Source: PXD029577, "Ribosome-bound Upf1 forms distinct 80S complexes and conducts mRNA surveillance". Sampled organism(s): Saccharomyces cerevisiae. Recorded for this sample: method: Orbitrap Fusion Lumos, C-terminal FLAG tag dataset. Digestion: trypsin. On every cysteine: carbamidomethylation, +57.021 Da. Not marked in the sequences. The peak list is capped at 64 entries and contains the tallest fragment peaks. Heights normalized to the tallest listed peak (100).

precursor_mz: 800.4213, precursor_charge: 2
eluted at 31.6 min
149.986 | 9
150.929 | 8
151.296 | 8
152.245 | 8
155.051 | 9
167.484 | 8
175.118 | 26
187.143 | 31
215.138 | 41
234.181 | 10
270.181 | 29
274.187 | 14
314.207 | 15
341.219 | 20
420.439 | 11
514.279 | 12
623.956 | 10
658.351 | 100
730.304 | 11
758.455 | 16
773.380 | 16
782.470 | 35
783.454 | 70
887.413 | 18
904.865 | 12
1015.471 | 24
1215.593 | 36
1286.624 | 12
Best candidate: TLVASIQNDPSAEVR (very strong)
Elemental formula: C67H114N20O25; Monoisotopic mass: 1598.8264 Da; Cleavages seen: 9 of 14; Organism: Saccharomyces cerevisiae
Fragment annotation:
- y1, 175.118
- y2, 274.187
- y6, 658.351
- y7, 773.380
- y8, 887.413
- y9, 1015.471
- y11, 1215.593
- y12, 1286.624
- b2, 215.138
- b3, 314.207
- a2, 187.143